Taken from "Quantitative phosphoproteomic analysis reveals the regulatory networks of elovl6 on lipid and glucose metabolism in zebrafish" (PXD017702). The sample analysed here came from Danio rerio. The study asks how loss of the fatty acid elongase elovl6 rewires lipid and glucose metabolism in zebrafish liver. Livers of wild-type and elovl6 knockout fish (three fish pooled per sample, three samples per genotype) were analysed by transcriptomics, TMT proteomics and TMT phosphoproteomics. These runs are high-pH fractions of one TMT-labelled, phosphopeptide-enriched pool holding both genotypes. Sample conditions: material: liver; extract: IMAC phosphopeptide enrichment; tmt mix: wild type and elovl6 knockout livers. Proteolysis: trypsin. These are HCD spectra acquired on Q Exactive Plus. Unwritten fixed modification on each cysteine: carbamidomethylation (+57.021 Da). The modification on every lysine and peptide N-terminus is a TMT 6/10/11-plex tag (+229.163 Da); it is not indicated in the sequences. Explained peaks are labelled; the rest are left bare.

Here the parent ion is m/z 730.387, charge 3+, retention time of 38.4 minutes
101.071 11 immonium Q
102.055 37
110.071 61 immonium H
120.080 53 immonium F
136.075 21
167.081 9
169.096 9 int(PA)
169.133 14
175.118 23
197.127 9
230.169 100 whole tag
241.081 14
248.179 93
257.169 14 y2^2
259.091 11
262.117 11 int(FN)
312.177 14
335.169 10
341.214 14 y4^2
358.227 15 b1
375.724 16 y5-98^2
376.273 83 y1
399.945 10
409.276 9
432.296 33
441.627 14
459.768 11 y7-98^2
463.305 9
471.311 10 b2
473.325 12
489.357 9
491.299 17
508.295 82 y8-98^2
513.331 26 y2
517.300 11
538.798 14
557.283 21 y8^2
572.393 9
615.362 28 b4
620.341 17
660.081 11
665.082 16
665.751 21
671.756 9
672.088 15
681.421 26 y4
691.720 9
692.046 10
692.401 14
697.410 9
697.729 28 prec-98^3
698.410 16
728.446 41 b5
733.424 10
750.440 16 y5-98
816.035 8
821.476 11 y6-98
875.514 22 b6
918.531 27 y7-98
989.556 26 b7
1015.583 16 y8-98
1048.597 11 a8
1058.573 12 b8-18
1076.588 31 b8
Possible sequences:
1. QLGSIFNSPPAS(+79.97)PAHK - secure, 99%
Modifications: phosphorylation on S12; Formula: C90[13C]8H156N23[15N]2O29P; Theoretical neutral mass: 2188.1447 Da; Matched intensity: 59%; Cleavages seen: 10 of 15; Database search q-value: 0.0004; Source protein: Acetylserotonin O-methyltransferase-like (asmtl, Q7SXW8); Residues: 208-223; Residues whose order the peaks leave open: G3-S4, P9-S12, P13-A14